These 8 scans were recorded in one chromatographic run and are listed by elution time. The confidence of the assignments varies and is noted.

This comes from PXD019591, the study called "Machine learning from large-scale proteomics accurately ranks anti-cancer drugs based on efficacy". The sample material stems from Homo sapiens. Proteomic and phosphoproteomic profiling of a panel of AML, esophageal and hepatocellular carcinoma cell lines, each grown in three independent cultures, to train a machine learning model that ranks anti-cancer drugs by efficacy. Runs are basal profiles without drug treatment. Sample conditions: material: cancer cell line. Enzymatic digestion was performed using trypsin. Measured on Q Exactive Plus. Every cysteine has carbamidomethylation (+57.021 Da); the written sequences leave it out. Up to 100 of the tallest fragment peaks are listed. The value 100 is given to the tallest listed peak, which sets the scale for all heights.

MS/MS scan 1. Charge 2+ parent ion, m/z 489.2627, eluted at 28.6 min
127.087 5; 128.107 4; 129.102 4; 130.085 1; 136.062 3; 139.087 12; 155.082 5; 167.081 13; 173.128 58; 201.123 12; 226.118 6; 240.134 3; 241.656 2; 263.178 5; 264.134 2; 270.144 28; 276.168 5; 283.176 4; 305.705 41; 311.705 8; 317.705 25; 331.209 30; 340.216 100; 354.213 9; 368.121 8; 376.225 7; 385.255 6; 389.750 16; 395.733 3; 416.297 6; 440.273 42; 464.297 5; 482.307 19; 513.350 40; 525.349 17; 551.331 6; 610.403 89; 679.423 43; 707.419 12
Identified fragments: 129.102 y1-H2O; 130.085 y1-NH3; 173.128 a2; 201.123 b2; 270.144 b3-H3PO4; 305.705 y5^2; 340.216 y6-H3PO4^2; 368.121 b3; 389.750 y7-H3PO4^2; 416.297 y3; 440.273 parent-H3PO4^2; 464.297 int. PPIR; 513.350 y4; 610.403 y5; 679.423 y6-H3PO4
Hits:
1) TVS[Phospho]PPIRK | confident, 99%

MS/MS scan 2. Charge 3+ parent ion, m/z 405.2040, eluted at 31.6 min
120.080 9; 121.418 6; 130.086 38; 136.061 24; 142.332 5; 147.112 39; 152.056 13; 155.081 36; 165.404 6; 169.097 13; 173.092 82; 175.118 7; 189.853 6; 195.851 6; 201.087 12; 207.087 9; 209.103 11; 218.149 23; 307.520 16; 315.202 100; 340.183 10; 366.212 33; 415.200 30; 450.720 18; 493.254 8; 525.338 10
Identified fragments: 130.086 y1-NH3; 147.112 y1; 169.097 int. PA; 173.092 a2; 201.087 b2; 209.103 int. AH; 218.149 y2; 315.202 y3; 366.212 y7-H3PO4^2; 415.200 y7^2; 450.720 y8^2; 525.338 y5
Hits:
1) AELAHS[Phospho]PLPAK | confident, 99%

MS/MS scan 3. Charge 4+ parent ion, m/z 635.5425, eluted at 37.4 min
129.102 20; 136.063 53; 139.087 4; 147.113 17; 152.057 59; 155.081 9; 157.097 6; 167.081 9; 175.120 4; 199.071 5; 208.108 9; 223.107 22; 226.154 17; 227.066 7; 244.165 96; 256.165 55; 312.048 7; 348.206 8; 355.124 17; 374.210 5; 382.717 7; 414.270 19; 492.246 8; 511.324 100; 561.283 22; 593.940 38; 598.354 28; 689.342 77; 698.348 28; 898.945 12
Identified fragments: 129.102 y1-H2O; 147.113 y1; 155.081 int. PG; 226.154 y2-H2O; 227.066 b2-H2O; 244.165 y2; 256.165 y5^2; 348.206 y7^2; 355.124 b3-H2O; 382.717 y8-H3PO4^2; 414.270 y4; 511.324 y5; 598.354 y6; 698.348 b12-H3PO4^2
Hits:
1) EDQSEDKKRPS[Phospho]LPSS[Phospho]PSPGLPK | possible, 40%
2) EDQS[Phospho]EDKKRPSLPSS[Phospho]PSPGLPK | unlikely, 30%
3) EDQSEDKKRPS[Phospho]LPS[Phospho]SPSPGLPK | unlikely, 5%
4) EDQSEDKKRPSLPS[Phospho]S[Phospho]PSPGLPK | unlikely, 5%

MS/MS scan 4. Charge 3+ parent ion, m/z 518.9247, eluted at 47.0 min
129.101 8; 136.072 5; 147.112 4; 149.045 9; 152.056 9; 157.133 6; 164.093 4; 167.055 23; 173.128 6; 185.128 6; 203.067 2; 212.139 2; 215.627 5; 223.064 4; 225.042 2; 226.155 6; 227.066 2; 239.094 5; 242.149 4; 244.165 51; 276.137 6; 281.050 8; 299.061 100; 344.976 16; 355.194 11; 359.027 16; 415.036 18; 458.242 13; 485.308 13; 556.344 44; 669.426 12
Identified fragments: 129.101 y1-H2O; 147.112 y1; 212.139 b2-CH4SO; 226.155 y2-H2O; 244.165 y2; 276.137 b2; 355.194 y3-NH3; 458.242 b4-H3PO4; 485.308 y4; 556.344 y5; 669.426 y6
Hits:
1) KM[Oxidation]S[Phospho]IQDSLALQPK | probable, 90%
2) KM[Oxidation]SIQDS[Phospho]LALQPK | unlikely, 10%

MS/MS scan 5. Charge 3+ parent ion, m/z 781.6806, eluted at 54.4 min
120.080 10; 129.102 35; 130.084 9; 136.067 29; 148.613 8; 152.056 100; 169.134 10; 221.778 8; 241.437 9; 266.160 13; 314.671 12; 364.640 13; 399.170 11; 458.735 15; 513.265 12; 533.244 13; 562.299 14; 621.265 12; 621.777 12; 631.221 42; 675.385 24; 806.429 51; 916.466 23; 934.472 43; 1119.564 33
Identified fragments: 129.102 y1-H2O; 130.084 y1-NH3; 266.160 b2; 364.640 b6-H3PO4^2; 513.265 int. PSTLN; 562.299 y5; 631.221 b5-H3PO4; 675.385 y6; 806.429 y7; 934.472 y8; 1119.564 y10
Hits:
1) KHS[Phospho]ES[Phospho]PPSTLNAQMLNGMIK | probable, 85%

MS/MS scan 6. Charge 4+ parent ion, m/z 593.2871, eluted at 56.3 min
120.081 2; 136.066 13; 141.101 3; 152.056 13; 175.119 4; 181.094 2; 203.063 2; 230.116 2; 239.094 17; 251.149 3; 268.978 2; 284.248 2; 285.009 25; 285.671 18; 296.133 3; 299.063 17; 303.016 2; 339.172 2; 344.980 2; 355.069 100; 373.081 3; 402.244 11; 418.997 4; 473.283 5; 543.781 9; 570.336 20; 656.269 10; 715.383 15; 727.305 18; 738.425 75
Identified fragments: 175.119 y1; 251.149 int. HL; 285.671 y6^2; 296.133 int. SAH; 402.244 y4; 473.283 y5; 570.336 y6; 656.269 b6-H3PO4; 715.383 y15-NH3^2; 727.305 b7-H3PO4; 738.425 y8
Hits:
1) S[Phospho]PTMEQAVQTASAHLPAPAAVGR | likely, 75%
2) SPT[Phospho]MEQAVQTASAHLPAPAAVGR | unlikely, 5%

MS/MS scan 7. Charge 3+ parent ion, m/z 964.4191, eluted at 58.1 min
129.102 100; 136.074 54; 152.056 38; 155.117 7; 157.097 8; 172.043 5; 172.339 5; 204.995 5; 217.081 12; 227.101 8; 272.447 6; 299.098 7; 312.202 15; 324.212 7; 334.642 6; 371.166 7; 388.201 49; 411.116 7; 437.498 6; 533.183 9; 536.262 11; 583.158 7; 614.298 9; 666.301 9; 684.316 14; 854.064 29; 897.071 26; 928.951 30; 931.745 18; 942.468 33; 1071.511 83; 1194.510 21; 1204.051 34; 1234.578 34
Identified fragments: 136.074 imm(Y); 217.081 y2-H2O; 227.101 int. PE; 371.166 b8-NH3^2; 388.201 b4; 533.183 y5-H3PO4; 536.262 b11^2; 614.298 b6; 928.951 b17-H2O^2; 942.468 b10; 1071.511 b11; 1234.578 b12
Hits:
1) KMGAPESGLAEYLFDKHTLGDS[Phospho]DNES | unlikely, 30%
2) KMGAPESGLAEYLFDKHT[Phospho]LGDSDNES | unlikely, 15%
3) KMGAPESGLAEYLFDKHTLGDSDNES[Phospho] | unlikely, 10%

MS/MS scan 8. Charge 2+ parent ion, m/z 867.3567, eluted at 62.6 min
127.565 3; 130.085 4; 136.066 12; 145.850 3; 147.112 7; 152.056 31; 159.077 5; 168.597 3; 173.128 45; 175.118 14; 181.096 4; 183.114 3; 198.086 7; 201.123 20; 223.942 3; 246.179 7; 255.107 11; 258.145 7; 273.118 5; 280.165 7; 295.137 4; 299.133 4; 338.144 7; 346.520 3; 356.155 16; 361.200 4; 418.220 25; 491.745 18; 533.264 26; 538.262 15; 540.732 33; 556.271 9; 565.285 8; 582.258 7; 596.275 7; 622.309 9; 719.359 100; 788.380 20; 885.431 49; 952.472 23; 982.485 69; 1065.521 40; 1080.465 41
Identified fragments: 159.077 int. GT; 173.128 a2; 175.118 y1; 183.114 b2-H2O; 201.123 b2; 255.107 int. GTN-H2O; 258.145 b3; 273.118 int. GTN; 361.200 y2; 418.220 y3; 491.745 y9-H3PO4^2; 540.732 y9^2; 556.271 b6-H3PO4; 565.285 y4; 582.258 y10-H3PO4^2; 622.309 y5; 719.359 y6; 788.380 y7-H3PO4; 885.431 y8-H3PO4; 982.485 y9-H3PO4; 1080.465 y9
Hits:
1) TVGTNT[Phospho]PPS[Phospho]PGFGWR | likely, 75%
2) TVGT[Phospho]NTPPS[Phospho]PGFGWR | unlikely, 25%